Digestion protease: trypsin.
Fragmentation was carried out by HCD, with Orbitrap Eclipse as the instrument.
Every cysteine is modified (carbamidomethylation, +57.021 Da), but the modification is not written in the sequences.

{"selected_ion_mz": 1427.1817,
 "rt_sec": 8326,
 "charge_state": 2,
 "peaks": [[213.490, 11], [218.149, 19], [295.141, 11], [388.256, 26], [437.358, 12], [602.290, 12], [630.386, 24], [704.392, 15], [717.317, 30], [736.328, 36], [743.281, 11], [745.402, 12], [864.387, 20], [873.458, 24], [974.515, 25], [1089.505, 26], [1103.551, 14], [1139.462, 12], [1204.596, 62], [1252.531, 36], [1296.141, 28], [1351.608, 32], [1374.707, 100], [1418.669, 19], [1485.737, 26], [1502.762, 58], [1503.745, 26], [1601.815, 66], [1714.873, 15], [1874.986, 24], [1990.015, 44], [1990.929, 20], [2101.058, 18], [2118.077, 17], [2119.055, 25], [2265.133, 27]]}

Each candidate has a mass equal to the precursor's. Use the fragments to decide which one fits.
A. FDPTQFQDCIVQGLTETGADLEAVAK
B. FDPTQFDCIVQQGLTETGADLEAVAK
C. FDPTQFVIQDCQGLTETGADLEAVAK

It is A, FDPTQFQDCIVQGLTETGADLEAVAK. The number of matched b and y ions is 21 for A, 15 for B and 15 for C.

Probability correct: 99%
Peaks accounted for: y2 (218.15) | y4 (388.26) | internal PTQFQ (602.29) | y6 (630.39) | internal PTQFQD (717.32) | b6 (736.33) | y7 (745.40) | b7 (864.39) | y9 (873.46) | y10 (974.52) | y11 (1103.55) | b9 (1139.46) | y12 (1204.60) | b10 (1252.53) | y24++ (1296.14) | b11 (1351.61) | y14 (1374.71) | prec-NH3++ (1418.67) | y15-NH3 (1485.74) | y15 (1502.76) | y16 (1601.82) | y18 (1874.99) | y19 (1990.02) | y20 (2118.08) | y21 (2265.13)